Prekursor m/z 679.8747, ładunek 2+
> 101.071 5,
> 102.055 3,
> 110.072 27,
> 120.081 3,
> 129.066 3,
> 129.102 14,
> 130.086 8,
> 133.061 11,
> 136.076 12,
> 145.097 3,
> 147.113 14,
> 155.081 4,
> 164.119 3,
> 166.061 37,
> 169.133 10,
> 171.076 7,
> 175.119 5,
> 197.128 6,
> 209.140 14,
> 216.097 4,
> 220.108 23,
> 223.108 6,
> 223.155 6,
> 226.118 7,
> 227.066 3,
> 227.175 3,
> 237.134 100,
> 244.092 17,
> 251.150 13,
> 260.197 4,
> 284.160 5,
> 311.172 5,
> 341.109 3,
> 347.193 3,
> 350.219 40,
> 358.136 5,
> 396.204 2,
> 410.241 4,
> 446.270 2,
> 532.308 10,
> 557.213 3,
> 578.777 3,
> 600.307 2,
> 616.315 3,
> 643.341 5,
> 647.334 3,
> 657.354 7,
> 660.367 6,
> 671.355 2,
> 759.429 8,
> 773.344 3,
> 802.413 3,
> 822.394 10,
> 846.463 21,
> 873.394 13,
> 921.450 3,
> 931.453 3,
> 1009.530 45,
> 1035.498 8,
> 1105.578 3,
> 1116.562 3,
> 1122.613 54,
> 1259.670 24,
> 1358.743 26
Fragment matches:
* 147.11 = y(1)+ +K
* 260.20 = y(2)+ +L
* 532.31 = y(5)+ +GNT
* 660.37 = y(6)+ +Q
* 759.43 = y(7)+ +V
* 846.46 = y(8)+ +S
* 1009.53 = y(9)+ +Y
* 1122.61 = y(10)+ +L
* 1259.67 = y(11)+ +H
* 237.13 = b(2)+ +VH
* 350.22 = b(3)+ +L
* 600.31 = b(5)+ +YS
* 129.10 = y(1)-H2O+
* 130.09 = y(1)-NH3+
* 643.34 = y(6)-NH3+
* 1105.58 = y(10)-NH3+
* 209.14 = a(2)+
* 671.36 = p-NH3++
* 1358.74 = p+
* 216.10 = internal NT
* 223.16 = internal HL-CO
* 251.15 = internal HL
* 101.07 = Imm-Q
* 110.07 = Imm-H
* 136.08 = Imm-Y
Match: VHLYSVQGNTLK [99%]
Elemental formula: C61H99N17O18
Calculated monoisotopic mass: 1357.7354 Da
Matched intensity: 66%
From protein: WD repeat domain 1 (wdr1, Q7ZVQ3)
Protein's organism: Danio rerio
Precursor neutral mass: 1357.735 Da

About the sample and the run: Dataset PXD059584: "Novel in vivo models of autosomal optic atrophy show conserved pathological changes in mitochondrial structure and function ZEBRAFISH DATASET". Source organism: Danio rerio. The sample: material: larval heads. The protease used was trypsin. Instrument for these spectra: Q Exactive. Processing: isotope clusters collapsed and converted to charge 1; other peaks left as measured.